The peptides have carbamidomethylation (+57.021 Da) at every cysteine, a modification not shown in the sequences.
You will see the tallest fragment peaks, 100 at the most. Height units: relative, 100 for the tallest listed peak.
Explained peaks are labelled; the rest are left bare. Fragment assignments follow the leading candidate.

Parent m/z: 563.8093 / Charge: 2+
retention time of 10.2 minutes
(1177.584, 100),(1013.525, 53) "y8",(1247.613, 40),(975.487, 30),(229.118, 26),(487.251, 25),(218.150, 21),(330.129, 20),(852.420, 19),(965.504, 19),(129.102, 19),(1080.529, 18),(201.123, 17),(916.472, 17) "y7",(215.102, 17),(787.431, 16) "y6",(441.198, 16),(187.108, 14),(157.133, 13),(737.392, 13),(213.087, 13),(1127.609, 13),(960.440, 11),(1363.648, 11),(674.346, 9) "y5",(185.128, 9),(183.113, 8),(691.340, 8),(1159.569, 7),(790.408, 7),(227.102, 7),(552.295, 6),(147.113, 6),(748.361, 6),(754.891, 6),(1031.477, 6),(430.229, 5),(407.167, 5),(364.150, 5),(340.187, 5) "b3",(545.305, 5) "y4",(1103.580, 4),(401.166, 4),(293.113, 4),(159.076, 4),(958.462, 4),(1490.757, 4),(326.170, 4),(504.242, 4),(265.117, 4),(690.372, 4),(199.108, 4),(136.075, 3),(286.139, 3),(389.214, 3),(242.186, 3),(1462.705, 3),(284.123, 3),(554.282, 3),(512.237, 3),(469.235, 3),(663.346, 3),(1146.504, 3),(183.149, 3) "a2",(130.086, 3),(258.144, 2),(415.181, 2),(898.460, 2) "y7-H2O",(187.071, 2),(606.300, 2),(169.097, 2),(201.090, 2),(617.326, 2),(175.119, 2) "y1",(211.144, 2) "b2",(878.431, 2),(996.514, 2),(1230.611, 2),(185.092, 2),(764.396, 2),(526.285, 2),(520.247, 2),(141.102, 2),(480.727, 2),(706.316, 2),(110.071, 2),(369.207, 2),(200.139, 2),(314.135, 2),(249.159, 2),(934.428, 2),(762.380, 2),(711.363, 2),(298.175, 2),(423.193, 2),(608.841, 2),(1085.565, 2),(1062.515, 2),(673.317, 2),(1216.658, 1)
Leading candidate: LPELEQLER
Posterior probability: 90%
Intensity explained: 14%
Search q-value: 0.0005
Neutral mass: 1125.604 Da

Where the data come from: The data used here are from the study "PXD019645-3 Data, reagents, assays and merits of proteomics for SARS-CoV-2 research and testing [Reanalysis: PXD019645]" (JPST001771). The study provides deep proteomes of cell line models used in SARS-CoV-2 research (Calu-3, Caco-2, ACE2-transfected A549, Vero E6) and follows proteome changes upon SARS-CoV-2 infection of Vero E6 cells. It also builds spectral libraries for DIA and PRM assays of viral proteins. Experimental condition: material: cells. The protease here was trypsin. The spectra were recorded on Orbitrap Fusion Lumos.